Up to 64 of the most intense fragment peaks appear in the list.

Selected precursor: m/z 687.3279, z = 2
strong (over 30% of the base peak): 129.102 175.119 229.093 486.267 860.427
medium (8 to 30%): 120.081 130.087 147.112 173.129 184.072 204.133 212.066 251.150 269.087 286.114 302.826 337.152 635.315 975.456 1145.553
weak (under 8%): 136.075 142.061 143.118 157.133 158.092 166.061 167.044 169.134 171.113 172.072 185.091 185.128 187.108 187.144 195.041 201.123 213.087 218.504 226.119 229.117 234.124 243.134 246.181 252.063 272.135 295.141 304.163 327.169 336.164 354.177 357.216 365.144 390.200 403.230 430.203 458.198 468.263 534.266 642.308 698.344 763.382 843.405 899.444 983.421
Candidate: NNGIDPQTMVER
Reliability: confident, 99%
Other possibilities: none in contention
Modifications: none
Molecular formula: C55H92N18O21S
Calculated monoisotopic mass: 1372.6405 Da
Explained intensity: 49%
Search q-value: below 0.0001
Protein: Leucine--tRNA ligase (leuS, B4EV14)
Residues: 625-636
Organism: Proteus mirabilis
Order taken from the database: none
Identified fragments: GI-CO internal 143.118, y1-NH3 158.092, GI internal 171.113, NG internal 172.072, y1 175.119, DP-CO internal 185.091, ID-CO internal 201.123, b2-NH3 212.066, DP internal 213.087, PQ internal 226.119, b2 229.093, ID internal 229.117, b3-NH3 269.087, b3 286.114, y2 304.163, PQT internal 327.169, y3 403.230, y4 534.266, y5 635.315, y6 763.382, y7-NH3 843.405, y7 860.427, y8 975.456, y10 1145.553

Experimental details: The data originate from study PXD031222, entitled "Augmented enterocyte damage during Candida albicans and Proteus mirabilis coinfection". The study's record names Candida albicans and Proteus mirabilis HI4320. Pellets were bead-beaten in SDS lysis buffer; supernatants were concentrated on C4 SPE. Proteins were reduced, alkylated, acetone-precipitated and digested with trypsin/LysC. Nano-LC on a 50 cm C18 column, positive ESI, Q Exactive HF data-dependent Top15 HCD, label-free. Digested with trypsin. Spectra were acquired on Q Exactive HF.